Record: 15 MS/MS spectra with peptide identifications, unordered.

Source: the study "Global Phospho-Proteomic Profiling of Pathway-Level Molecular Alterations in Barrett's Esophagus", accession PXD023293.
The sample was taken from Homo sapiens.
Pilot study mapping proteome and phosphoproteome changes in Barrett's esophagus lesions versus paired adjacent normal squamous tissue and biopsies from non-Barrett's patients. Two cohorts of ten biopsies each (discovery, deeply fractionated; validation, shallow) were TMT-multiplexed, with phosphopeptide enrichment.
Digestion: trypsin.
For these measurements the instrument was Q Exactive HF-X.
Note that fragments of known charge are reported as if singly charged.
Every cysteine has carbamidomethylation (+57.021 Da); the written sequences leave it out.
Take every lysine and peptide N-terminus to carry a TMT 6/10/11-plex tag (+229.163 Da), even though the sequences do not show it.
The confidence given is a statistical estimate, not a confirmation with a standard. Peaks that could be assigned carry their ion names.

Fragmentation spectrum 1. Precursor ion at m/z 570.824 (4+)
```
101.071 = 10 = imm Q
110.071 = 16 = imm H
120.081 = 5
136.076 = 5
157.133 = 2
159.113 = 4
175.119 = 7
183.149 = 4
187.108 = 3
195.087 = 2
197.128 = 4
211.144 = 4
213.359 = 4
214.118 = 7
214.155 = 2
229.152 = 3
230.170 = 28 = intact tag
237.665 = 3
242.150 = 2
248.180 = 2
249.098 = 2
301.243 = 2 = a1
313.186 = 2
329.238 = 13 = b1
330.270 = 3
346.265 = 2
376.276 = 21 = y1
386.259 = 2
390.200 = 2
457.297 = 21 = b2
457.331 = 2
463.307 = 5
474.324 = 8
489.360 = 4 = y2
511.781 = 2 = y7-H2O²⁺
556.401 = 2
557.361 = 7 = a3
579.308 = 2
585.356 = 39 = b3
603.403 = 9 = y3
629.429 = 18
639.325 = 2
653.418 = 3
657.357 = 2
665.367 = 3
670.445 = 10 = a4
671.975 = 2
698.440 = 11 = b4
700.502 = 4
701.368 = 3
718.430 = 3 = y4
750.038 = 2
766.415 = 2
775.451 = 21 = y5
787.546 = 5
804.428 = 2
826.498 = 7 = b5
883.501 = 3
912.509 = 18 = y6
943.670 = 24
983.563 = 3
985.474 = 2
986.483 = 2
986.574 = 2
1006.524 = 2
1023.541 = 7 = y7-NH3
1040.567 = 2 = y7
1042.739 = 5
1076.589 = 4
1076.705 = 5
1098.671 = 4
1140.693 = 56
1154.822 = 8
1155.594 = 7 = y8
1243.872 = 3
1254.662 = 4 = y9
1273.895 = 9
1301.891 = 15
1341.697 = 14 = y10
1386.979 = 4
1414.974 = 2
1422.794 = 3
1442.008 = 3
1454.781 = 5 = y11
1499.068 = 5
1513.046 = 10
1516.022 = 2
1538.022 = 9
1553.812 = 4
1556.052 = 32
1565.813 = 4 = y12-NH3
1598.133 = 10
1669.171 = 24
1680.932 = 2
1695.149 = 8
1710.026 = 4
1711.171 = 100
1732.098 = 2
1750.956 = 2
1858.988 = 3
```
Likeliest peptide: VQQLQISVDQHGDNLK (prob. 99%)
Molecular formula: C93[13C]8H168N26[15N]2O31
Calculated monoisotopic mass: 2279.2639 Da
Matched intensity: 35%

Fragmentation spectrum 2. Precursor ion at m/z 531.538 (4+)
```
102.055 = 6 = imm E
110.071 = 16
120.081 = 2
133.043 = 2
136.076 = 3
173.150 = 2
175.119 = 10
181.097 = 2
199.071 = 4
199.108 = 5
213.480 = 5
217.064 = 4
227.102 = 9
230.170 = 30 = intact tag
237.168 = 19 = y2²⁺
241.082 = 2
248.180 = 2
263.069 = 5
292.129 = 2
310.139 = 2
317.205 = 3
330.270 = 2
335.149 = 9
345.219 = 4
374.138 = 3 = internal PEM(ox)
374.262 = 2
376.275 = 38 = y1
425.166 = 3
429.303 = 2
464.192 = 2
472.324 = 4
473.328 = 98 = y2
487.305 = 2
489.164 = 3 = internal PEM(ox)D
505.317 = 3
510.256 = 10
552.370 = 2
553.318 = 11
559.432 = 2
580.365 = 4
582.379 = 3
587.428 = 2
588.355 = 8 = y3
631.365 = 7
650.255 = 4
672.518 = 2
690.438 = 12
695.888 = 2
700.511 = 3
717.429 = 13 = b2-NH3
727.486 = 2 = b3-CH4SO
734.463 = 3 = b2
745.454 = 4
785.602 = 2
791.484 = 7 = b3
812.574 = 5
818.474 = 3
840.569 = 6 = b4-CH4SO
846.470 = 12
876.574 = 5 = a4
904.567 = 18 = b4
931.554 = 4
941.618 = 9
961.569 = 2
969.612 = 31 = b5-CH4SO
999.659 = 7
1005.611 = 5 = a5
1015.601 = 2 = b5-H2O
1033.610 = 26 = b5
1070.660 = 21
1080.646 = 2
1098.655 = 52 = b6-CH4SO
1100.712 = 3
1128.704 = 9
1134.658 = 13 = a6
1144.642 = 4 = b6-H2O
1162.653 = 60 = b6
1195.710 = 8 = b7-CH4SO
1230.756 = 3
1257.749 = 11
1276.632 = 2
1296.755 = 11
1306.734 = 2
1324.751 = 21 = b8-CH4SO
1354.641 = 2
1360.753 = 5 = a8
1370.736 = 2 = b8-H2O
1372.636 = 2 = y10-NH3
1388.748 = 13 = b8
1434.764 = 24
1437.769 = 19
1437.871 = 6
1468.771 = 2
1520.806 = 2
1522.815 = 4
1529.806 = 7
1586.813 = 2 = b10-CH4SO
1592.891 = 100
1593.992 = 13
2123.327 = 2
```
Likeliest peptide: M(ox)KGLEEPEM(ox)DPK (prob. 99%)
Molecular formula: C83[13C]12H158N17[15N]3O29S2
Calculated monoisotopic mass: 2122.1259 Da
Matched intensity: 52%

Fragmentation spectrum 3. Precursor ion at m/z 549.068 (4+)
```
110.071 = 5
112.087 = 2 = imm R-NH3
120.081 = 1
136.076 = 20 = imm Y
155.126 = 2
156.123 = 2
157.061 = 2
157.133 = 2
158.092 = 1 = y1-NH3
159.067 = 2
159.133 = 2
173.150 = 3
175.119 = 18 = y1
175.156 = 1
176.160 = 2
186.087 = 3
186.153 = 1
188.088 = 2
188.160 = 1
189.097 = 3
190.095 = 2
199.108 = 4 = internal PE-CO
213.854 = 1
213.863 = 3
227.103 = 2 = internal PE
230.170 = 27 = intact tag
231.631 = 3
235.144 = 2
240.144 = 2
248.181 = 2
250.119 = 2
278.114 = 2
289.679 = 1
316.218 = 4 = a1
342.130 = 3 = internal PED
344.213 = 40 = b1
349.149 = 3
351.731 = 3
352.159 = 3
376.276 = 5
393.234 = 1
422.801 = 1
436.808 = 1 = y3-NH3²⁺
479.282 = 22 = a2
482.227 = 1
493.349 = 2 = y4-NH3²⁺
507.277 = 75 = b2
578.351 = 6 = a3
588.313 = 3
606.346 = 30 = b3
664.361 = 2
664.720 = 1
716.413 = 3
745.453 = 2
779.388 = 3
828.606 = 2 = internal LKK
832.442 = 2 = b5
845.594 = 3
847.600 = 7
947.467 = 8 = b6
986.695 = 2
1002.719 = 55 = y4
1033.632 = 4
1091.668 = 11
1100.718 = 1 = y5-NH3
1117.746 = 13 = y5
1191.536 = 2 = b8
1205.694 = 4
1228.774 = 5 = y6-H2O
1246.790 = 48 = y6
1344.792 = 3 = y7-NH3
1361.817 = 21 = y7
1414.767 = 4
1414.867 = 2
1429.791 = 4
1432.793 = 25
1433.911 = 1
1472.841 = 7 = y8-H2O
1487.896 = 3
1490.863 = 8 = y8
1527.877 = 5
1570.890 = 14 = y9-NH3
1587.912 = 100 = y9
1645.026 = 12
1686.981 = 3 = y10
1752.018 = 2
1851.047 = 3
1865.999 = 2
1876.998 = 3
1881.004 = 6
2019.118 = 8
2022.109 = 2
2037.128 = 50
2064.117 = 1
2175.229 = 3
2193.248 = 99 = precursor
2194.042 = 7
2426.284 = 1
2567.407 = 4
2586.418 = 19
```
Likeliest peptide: NYVPEDEDLKKR (prob. 99%)
Molecular formula: C89[13C]12H164N21[15N]3O29
Calculated monoisotopic mass: 2192.2410 Da
Matched intensity: 69%

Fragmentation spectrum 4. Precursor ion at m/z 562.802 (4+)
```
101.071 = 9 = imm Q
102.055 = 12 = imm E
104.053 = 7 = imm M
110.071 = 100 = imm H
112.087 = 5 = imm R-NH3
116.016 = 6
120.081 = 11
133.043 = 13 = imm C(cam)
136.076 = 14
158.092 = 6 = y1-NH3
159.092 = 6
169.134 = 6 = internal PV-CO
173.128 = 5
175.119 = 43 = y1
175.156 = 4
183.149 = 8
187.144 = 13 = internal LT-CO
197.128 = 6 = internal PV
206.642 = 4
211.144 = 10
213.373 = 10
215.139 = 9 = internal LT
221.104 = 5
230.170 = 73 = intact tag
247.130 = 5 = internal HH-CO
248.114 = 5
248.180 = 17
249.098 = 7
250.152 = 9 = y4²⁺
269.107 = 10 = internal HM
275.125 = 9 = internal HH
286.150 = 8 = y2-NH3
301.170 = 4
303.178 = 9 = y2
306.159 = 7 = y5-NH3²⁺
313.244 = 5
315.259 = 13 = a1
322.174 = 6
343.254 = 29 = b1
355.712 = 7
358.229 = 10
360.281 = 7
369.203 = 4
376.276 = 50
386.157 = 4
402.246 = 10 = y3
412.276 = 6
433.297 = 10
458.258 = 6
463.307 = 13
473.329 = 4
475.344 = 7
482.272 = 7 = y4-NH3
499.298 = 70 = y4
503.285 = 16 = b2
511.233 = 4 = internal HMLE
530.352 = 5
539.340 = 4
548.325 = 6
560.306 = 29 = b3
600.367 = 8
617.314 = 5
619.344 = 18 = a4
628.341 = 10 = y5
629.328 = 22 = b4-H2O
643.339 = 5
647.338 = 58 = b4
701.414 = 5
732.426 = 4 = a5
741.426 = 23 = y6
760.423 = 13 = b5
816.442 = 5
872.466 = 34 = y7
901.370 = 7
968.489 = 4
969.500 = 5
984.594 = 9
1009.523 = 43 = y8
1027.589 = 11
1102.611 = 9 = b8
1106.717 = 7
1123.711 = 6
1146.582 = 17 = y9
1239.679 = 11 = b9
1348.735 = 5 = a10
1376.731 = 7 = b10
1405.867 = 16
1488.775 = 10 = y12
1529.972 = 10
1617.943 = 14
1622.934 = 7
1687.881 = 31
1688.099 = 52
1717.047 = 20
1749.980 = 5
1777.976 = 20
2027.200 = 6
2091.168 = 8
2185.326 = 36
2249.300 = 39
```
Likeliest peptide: ICGSLTLQHHMLEPVQR (prob. 99%)
Molecular formula: C94[13C]4H163N28[15N]O27S2
Calculated monoisotopic mass: 2247.1819 Da
Matched intensity: 57%

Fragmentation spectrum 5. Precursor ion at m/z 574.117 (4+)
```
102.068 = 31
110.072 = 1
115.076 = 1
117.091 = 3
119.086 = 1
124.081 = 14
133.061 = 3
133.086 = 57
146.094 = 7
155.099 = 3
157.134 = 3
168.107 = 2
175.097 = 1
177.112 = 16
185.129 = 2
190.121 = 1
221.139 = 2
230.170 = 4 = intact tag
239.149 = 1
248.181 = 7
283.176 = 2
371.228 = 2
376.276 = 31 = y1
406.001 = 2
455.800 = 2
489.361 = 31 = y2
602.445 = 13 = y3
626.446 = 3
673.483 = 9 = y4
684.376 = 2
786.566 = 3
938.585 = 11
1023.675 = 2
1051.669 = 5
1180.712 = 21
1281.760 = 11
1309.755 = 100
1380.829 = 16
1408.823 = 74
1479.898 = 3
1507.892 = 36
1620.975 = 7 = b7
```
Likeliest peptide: DFKWKLDAILK (prob. 85%); alternatively something else (prob. 15%)
Molecular formula: C99[13C]16H185N19[15N]4O24
Calculated monoisotopic mass: 2292.4381 Da
Matched intensity: 17%

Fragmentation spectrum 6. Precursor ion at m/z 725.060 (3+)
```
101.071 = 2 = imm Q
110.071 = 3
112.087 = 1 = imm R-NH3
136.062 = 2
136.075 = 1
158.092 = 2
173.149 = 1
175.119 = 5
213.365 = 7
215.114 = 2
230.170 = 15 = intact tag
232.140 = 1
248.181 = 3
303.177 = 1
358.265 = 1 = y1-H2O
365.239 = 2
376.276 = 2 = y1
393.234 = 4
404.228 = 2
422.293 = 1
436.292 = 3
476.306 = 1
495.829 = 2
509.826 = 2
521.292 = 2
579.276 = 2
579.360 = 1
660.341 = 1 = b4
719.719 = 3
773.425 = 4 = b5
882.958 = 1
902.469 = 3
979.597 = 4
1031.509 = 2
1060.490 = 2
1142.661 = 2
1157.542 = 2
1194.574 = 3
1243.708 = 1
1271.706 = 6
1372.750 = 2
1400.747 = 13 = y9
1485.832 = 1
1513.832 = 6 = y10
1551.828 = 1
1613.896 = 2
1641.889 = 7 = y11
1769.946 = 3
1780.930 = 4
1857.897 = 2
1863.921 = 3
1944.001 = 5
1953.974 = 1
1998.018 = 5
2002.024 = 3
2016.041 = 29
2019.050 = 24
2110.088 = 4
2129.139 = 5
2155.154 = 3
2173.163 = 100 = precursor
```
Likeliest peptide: TSNQLRSFQETFEK (prob. 90%)
Molecular formula: C90[13C]8H155N23[15N]2O30
Calculated monoisotopic mass: 2172.1581 Da
Matched intensity: 46%

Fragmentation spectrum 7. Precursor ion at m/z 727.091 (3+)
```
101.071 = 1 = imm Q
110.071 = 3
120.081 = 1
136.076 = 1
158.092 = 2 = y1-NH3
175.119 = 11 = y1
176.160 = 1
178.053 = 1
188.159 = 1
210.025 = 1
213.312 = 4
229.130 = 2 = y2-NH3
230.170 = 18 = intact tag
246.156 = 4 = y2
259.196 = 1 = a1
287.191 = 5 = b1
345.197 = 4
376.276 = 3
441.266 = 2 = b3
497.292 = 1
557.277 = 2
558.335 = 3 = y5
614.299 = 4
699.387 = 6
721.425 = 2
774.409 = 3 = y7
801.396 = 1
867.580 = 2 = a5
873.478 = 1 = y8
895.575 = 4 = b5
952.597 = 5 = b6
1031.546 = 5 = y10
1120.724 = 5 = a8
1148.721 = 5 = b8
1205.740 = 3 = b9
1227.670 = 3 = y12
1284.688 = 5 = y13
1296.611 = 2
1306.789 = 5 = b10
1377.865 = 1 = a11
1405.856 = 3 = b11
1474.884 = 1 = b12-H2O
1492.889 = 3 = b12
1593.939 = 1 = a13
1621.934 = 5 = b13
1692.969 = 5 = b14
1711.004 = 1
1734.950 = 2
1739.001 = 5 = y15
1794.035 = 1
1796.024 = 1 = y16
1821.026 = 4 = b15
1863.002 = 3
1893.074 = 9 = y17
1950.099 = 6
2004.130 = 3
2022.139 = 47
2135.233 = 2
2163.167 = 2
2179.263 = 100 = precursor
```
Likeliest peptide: GPGPKGPVGTVSEAQLAR (prob. 99%)
Molecular formula: C90[13C]8H165N25[15N]2O28
Calculated monoisotopic mass: 2178.2526 Da
Matched intensity: 69%

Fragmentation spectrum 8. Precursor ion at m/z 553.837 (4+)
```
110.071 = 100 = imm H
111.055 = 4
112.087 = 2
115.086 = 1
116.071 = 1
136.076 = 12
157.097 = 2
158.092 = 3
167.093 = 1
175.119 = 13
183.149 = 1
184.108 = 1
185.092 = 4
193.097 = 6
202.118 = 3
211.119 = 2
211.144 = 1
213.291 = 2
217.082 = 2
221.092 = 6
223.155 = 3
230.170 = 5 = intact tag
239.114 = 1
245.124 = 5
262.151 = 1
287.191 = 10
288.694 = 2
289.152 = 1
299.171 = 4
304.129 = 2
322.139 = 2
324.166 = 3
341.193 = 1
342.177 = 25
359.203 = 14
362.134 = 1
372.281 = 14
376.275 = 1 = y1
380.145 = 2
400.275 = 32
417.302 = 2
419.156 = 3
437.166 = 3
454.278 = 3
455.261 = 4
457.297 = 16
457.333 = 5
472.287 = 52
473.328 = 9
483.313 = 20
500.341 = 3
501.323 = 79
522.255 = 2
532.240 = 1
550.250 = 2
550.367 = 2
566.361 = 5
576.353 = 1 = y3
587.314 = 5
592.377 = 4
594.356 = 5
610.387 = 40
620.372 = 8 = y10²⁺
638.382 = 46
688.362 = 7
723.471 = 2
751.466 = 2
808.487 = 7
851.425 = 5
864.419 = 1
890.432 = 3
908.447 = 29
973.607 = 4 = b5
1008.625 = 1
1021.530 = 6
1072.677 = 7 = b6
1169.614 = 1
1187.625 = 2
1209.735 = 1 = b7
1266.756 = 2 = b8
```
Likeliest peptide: TKEGVVHGVATVAEK (prob. 90%)
Molecular formula: C90[13C]12H173N22[15N]3O28
Calculated monoisotopic mass: 2211.3196 Da
Matched intensity: 19%

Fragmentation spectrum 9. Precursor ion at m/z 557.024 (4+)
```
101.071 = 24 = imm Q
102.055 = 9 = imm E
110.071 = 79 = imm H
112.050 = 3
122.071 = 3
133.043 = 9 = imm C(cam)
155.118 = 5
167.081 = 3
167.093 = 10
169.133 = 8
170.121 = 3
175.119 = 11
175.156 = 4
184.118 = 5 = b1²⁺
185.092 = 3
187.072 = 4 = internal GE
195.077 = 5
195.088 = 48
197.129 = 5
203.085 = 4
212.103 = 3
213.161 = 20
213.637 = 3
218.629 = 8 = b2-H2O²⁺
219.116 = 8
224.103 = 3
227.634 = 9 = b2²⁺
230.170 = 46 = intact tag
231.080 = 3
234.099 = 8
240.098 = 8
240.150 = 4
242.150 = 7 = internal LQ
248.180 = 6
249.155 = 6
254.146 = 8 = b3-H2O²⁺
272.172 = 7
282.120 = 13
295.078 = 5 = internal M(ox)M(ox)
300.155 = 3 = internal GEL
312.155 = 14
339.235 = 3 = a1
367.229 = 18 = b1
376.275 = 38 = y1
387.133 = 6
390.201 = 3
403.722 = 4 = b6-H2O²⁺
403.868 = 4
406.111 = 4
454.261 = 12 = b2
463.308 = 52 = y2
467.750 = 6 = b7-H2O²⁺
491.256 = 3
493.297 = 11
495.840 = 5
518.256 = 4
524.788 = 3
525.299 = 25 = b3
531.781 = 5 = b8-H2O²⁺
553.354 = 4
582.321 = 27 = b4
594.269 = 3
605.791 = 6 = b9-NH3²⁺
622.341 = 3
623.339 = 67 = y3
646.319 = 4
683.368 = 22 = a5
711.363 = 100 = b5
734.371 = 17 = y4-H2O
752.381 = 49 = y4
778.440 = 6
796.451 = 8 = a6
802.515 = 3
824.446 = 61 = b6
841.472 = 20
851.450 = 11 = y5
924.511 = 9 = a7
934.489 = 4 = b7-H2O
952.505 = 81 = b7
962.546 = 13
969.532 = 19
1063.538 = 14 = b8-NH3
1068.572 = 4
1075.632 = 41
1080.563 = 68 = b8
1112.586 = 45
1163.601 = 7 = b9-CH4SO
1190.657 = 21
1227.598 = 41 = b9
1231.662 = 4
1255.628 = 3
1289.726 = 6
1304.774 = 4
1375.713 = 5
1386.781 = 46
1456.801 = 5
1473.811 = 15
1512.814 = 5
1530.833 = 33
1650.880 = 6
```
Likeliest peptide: HSAGELQQM(ox)M(ox)VECSK (prob. 99%)
Molecular formula: C85[13C]8H155N23[15N]2O31S3
Calculated monoisotopic mass: 2224.0692 Da
Matched intensity: 63%

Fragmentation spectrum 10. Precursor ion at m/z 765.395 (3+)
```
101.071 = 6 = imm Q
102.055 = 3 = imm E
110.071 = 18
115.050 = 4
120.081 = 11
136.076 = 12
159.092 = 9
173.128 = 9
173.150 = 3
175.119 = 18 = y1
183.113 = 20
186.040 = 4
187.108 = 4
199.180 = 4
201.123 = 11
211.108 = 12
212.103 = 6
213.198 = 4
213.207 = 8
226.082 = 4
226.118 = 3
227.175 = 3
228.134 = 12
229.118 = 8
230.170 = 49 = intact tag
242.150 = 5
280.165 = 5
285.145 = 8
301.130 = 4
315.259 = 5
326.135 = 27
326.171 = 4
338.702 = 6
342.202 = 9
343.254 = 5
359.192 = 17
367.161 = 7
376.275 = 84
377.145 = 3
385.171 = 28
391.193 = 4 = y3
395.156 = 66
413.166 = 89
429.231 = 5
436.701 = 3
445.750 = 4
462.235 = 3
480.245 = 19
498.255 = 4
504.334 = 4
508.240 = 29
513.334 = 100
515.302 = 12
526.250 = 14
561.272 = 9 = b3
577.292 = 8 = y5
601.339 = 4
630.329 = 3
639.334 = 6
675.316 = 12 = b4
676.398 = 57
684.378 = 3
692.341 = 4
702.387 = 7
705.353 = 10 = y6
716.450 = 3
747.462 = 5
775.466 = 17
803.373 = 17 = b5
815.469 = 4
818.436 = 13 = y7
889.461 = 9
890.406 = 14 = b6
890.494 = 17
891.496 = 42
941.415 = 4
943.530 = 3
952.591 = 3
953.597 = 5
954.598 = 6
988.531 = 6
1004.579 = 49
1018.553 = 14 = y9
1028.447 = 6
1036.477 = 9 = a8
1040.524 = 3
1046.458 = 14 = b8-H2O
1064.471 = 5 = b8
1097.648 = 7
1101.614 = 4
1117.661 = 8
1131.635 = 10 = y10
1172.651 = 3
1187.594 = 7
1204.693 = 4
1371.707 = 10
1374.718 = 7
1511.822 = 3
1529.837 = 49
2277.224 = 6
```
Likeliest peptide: DSENQSSSVLSLLQSVSER (prob. 90%)
Molecular formula: C91[13C]4H161N26[15N]O38
Calculated monoisotopic mass: 2293.1600 Da
Matched intensity: 16%

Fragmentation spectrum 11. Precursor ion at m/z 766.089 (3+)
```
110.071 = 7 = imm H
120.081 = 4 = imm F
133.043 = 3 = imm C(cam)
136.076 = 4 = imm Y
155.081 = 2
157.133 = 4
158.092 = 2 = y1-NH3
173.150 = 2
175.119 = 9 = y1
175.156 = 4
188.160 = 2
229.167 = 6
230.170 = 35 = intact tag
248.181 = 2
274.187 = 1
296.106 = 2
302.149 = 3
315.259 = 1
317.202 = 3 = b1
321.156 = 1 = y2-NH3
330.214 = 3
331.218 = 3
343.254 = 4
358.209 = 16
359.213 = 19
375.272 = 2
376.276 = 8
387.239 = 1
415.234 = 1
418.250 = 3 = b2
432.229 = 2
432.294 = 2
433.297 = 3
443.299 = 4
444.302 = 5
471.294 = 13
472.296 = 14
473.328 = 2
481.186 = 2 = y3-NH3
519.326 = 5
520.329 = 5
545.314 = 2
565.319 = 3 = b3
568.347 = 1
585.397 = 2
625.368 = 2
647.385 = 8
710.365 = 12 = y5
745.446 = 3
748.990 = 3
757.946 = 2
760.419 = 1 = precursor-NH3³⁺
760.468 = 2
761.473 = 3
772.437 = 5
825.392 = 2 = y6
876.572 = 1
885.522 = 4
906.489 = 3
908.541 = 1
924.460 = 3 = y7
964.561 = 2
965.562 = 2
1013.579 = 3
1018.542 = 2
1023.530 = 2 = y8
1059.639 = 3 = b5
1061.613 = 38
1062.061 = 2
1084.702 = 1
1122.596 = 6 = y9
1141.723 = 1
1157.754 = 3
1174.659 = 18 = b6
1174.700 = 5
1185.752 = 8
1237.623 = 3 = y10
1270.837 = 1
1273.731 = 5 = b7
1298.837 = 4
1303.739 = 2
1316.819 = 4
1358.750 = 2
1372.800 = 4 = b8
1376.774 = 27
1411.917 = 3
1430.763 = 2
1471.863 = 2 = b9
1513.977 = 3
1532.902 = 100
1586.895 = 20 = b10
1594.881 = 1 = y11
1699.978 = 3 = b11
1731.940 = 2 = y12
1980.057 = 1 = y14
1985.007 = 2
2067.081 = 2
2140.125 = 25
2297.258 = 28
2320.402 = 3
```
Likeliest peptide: STFHKDVVVDLVCYR (prob. 99%)
Molecular formula: C98[13C]8H168N24[15N]2O28S
Calculated monoisotopic mass: 2295.2451 Da
Matched intensity: 27%

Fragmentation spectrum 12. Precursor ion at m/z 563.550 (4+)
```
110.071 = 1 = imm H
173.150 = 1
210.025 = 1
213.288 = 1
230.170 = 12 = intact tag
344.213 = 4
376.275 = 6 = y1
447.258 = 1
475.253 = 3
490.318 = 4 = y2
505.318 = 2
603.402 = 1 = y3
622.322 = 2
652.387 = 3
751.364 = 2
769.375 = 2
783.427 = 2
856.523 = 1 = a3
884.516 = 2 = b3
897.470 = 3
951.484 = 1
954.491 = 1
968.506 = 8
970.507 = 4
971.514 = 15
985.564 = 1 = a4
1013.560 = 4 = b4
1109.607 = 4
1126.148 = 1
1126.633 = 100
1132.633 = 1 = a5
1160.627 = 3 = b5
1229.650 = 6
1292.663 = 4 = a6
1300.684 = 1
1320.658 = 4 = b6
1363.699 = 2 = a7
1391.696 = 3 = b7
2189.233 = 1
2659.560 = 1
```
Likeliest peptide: CKHEFCAPCINK (prob. 90%)
Molecular formula: C89[13C]12H162N23[15N]3O25S3
Calculated monoisotopic mass: 2250.1680 Da
Matched intensity: 23%

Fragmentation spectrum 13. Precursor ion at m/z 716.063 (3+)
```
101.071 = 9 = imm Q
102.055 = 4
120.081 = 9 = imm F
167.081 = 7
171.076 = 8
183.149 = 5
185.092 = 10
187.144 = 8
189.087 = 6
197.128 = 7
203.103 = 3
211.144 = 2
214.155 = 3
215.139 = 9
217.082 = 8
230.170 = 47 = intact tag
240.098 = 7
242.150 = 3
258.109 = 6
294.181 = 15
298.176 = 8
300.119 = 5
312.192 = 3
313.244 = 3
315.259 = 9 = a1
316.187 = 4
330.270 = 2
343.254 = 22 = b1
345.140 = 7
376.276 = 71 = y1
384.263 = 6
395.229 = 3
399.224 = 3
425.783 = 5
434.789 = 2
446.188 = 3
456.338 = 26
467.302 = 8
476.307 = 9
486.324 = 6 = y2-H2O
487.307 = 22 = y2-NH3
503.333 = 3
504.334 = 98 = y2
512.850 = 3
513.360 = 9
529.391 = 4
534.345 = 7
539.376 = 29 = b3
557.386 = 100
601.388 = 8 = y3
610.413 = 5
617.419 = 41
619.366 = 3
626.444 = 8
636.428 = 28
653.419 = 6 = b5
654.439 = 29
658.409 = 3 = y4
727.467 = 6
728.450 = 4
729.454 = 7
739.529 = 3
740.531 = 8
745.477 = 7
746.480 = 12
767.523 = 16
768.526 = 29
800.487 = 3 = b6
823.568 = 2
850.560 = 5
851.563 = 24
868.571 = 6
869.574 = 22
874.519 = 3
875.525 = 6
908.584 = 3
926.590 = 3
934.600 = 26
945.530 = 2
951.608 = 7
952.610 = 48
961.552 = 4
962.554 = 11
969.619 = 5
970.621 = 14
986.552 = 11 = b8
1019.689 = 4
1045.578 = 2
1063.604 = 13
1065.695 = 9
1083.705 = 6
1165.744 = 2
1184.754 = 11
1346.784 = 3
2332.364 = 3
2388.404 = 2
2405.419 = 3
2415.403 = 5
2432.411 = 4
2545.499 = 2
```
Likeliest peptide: LPVGGFADLMGSNGPQK (prob. 99%)
Molecular formula: C90[13C]8H158N22[15N]2O27S
Calculated monoisotopic mass: 2145.1658 Da
Matched intensity: 31%

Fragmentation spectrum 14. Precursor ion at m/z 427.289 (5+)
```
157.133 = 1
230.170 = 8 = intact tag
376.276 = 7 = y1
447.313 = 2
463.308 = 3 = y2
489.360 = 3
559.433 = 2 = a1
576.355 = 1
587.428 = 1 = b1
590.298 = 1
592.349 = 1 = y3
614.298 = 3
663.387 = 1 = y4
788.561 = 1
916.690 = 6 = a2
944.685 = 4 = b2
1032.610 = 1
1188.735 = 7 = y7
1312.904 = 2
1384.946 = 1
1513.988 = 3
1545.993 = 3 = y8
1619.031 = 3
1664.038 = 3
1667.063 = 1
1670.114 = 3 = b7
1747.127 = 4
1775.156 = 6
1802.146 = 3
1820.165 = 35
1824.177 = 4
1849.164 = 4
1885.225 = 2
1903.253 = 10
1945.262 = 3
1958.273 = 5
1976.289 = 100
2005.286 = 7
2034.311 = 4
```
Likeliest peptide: KKPAKAESK (prob. 90%)
Molecular formula: C83[13C]20H179N18[15N]5O23
Calculated monoisotopic mass: 2131.4067 Da
Matched intensity: 18%

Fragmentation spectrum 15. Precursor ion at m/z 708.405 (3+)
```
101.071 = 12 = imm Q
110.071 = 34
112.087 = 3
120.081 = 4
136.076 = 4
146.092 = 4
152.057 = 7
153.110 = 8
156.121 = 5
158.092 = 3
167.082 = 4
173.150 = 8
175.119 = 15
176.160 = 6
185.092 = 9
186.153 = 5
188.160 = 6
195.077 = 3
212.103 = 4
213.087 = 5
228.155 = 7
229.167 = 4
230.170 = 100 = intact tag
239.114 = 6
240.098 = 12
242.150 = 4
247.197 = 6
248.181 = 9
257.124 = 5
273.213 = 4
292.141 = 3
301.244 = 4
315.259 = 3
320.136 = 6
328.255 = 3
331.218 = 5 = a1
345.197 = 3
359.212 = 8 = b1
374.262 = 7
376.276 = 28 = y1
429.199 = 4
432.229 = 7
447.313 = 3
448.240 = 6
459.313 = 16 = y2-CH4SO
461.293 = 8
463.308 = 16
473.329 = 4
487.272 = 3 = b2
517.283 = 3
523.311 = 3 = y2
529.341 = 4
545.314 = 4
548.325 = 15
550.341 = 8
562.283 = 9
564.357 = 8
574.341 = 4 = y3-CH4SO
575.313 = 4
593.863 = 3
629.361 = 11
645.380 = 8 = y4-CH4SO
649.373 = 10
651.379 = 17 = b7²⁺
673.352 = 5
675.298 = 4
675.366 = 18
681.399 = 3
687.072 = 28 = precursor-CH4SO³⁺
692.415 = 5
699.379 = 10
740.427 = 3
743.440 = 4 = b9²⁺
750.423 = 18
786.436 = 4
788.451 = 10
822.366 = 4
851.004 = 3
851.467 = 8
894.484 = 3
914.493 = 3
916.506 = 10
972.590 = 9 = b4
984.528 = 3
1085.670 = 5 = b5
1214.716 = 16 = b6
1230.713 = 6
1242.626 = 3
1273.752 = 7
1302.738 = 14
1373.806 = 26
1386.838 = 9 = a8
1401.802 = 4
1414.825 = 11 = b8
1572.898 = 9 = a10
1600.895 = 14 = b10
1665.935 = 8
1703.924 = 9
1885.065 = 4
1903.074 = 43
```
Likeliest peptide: EQQKLESIADM(ox)K (prob. 90%)
Molecular formula: C83[13C]12H162N19[15N]3O29S
Calculated monoisotopic mass: 2122.1912 Da
Matched intensity: 34%